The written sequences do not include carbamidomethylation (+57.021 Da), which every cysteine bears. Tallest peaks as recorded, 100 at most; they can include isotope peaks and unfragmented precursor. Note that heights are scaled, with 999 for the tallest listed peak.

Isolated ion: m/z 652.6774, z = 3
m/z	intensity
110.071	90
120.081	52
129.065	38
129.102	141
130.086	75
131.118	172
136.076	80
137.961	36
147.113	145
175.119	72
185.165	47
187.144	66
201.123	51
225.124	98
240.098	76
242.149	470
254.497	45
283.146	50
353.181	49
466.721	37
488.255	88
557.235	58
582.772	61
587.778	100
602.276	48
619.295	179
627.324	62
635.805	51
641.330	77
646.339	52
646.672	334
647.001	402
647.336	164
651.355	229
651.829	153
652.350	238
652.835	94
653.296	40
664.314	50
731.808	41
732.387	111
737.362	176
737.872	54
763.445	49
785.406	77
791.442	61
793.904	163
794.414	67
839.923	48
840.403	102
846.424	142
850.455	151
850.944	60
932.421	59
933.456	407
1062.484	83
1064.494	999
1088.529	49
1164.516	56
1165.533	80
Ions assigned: y1 = 147.113, y6 = 785.406, y12(2+) = 737.362, y13(2+) = 793.904, y14(2+) = 850.455, y1-H2O = 129.102, y1-NH3 = 130.086, b2-NH3 = 240.098, b3-NH3 = 353.181, b11-NH3(2+) = 646.339, b14-H2O(2+) = 839.923, b14-NH3(2+) = 840.403, precursor-H2O(3+) = 646.672, immonium H = 110.071, immonium F = 120.081, precursor-H2O(3+) M+1 = 647.001, precursor-H2O(3+) M+2 = 647.336
Proposed peptide: QQLLADRQAFHMEQLK - 90%
Modifications: none
Chemical formula: C85H138N26O25S
Calculated mass: 1955.0047 Da
Matched intensity: 31%
Observed mass: 1955.010 Da
Stretches of unproven order: A5-F10, H11-L15
Likely also present: IQMSNLMNQAR/2 at m/z 653.32, with y1 = 175.119, b2 = 242.149, y4 = 488.255, y5 = 619.295, y6 = 732.387, y7 = 846.424, y8 = 933.456, y9 = 1064.494

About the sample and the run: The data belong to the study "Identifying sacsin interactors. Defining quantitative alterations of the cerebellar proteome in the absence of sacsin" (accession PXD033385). Organisms in this study: Homo sapiens and Mus musculus. The sample: strain: C57BL/6; material: cerebellum; genotype: Sacs knockout; extract: whole tissue lysate (8 M urea); method: Orbitrap Exploris 480. Digestion was done with trypsin. Spectra were acquired by HCD fragmentation.